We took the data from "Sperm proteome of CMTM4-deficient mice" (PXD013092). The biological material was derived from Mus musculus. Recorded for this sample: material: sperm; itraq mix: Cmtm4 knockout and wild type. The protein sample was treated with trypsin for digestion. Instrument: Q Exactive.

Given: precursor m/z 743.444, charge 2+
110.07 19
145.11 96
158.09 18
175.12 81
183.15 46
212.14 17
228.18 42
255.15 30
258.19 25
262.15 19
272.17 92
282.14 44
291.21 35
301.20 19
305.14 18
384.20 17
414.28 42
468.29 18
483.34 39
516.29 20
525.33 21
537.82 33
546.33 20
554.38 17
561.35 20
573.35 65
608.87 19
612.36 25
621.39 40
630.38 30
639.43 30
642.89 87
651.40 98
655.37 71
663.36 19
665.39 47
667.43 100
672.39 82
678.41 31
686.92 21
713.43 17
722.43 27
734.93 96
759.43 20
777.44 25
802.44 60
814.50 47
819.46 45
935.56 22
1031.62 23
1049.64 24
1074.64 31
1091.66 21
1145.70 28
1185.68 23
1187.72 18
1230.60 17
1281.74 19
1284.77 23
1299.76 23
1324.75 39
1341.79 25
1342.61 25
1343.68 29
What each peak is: 145.11 whole tag, 158.09 y1-NH3, 175.12 y1, 255.15 y2-NH3, 272.17 y2, 282.14 b3, 483.34 PIK[iTRAQ4plex] internal, 537.82 y7-NH3^2, 546.33 y7^2, 554.38 APIK[iTRAQ4plex] internal, 639.43 a5, 642.89 y9-NH3^2, 651.40 y9^2, 655.37 y5-NH3, 667.43 b5, 672.39 y5, 678.41 y10-NH3^2, 686.92 y10^2, 734.93 precursor-NH3^2, 802.44 y6-NH3, 814.50 b6, 819.46 y6, 1074.64 y7-NH3, 1091.66 y7, 1187.72 y8-NH3, 1284.77 y9-NH3
Possible identities:
- [Acetyl]-AAPIK[iTRAQ4plex]FPFRPR [firm, 99%]
Modified residues: acetylation on the N-terminus and an iTRAQ 4-plex tag on K5
Elemental formula: C69[13C]3H112N19[15N]O14
Monoisotopic mass: 1484.8738 Da
Matched intensity: 57%
Cleavages seen: 8 of 10
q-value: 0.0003
Protein: CKLF-like MARVEL transmembrane domain-containing protein 2A (Cmtm2a, Q9DAR1)
Taxon: Mus musculus
Measured neutral mass: 1484.873 Da
Residues whose order the peaks leave open: P7-R9